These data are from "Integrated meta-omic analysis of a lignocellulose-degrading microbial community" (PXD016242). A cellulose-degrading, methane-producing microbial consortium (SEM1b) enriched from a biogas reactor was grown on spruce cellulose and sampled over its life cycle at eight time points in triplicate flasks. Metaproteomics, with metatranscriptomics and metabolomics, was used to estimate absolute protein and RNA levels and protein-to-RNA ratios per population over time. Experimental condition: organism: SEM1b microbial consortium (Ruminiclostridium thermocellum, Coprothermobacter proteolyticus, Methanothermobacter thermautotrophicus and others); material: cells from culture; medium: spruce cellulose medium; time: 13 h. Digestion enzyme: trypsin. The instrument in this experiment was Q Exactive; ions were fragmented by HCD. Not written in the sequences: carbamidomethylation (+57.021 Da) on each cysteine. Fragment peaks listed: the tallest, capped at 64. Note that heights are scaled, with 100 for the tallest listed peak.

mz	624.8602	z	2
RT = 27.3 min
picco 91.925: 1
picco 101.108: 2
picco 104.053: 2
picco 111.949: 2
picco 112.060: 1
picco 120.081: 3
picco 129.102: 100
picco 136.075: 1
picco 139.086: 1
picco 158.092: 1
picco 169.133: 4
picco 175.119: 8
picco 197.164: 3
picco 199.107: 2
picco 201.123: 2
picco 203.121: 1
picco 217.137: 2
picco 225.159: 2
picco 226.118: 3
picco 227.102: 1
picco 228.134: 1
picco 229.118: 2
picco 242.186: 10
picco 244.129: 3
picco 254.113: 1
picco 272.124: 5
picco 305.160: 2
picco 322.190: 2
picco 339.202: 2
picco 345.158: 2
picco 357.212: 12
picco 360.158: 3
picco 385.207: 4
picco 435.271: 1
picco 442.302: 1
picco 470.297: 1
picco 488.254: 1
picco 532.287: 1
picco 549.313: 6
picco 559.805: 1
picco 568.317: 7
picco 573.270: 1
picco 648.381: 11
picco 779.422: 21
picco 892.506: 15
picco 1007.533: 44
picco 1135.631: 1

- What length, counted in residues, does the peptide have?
  Residues: 10.

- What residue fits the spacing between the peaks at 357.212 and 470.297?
  Peak-to-peak difference 113.085; matches leucine or isoleucine (L/I), residue mass 113.084.

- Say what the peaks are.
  [(175.119, "y1"), (322.190, "y2"), (435.271, "y3"), (549.313, "y4"), (648.381, "y5"), (779.422, "y6"), (892.506, "y7"), (1007.533, "y8"), (1135.631, "y9"), (568.317, "y9^2"), (242.186, "b2"), (357.212, "b3"), (470.297, "b4"), (158.092, "y1-NH3"), (305.160, "y2-NH3"), (532.287, "y4-NH3"), (559.805, "y9-NH3^2"), (225.159, "b2-NH3"), (339.202, "b3-H2O"), (442.302, "a4"), (201.123, "int(DI-CO)"), (228.134, "int(NI)"), (229.118, "int(DI)"), (244.129, "int(KD)"), (345.158, "int(MVN)"), (360.158, "int(DIM)"), (488.254, "int(KDIM)"), (101.108, "Imm-K"), (104.053, "Imm-M"), (120.081, "Imm-F")]

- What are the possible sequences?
  LKDIMVNIFR (firm, 99%)

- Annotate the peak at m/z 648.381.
  The peak at m/z 648.381 is the ion y5, which here means the last 5 residues (VNIFR), charge 1+.

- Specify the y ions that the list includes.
  y1, y2, y3, y4, y5, y6, y7, y8 and y9.

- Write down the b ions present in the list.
  b2, b3 and b4.

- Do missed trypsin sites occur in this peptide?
  1 in total, after K2.